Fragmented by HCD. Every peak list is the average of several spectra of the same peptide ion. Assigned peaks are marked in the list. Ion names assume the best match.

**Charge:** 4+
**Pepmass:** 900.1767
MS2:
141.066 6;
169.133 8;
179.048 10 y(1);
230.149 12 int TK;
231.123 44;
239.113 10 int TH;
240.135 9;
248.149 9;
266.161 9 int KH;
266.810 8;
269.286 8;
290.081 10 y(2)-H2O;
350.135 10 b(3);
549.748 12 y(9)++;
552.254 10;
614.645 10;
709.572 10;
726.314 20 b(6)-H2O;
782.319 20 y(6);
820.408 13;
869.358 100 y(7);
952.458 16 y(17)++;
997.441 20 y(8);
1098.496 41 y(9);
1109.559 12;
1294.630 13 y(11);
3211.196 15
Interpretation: ADYEKHKVYAC(cam)EVTHQGLSSPVTKSFNRGEC(cam) - 0.90
Modifications: carbamidomethylation on C11 and carbamidomethylation on C31; Calculated monoisotopic mass: 3596.6777 Da; Matched intensity: 65%; Bonds covered: 8 of 30